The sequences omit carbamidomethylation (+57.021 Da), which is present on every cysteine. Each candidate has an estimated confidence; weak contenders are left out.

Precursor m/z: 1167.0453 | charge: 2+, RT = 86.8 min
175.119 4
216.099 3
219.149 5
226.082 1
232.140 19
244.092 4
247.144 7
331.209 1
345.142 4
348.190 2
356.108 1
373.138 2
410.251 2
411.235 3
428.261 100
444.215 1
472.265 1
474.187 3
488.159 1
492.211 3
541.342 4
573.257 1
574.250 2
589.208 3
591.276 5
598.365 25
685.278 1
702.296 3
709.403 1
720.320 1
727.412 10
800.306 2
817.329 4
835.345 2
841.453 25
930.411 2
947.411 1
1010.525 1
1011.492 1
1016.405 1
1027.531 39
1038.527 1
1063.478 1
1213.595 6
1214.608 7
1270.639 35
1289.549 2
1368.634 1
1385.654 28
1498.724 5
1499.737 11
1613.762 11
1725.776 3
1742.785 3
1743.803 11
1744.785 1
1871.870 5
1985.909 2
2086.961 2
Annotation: 428.261 is y4 | 1027.531 is y9 | 1270.639 is y11 | 1385.654 is y12 | 841.453 is y8 | 598.365 is y6 | 232.140 is y2 | 1613.762 is y14 | 727.412 is y7 | 1214.608 is y10 13C | 247.144 is b2 | 1213.595 is y10 | 219.149 is a2 | 1871.870 is y16 | 1498.724 is y13 | 591.276 is b5 | 175.119 is y1 | 345.142 is int(TNE) | 541.342 is y5 | 817.329 is b7-H2O | 244.092 is int(NE) | 216.099 is int(TN) | 411.235 is y4-NH3 | 702.296 is b6-H2O | 1742.785 is y15 | 1725.776 is y15-NH3 | 492.211 is int(FTNE) | 835.345 is b7 | 373.138 is int(NEE) | 574.250 is b5-NH3 | 410.251 is y4-H2O | 348.190 is b3 | 2086.961 is y18 | 1985.909 is y17 | 1289.549 is b11-NH3 | 930.411 is b8-H2O | 1368.634 is y12-NH3 | 1063.478 is b9 | 488.159 is int(NEED) | 331.209 is y3 | 573.257 is b5-H2O | 720.320 is b6 | 709.403 is y7-H2O | 226.082 is int(NE-H2O)
Proposed peptides:
* VFTNEEDLDGWWNEGLPVGR (high, 99%)
PTMs: none; Formula: C105H149N27O34; Precursor error: +0.0 ppm; Explained intensity: 91%; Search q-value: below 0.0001; Species: Sordaria macrospora; Measured neutral mass: 2332.076 Da; Order taken from the database: V1-F2

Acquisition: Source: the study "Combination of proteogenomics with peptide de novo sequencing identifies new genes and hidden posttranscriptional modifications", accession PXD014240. Sample origin: Sordaria macrospora. Recorded for this sample: strain: R19027 (wild type); genotype: wild type; genome: PRJNA391581; material: mycelium; time: 7 days; medium: BMM liquid medium; method: trypsin digestion, pH 8. Proteolysis: trypsin.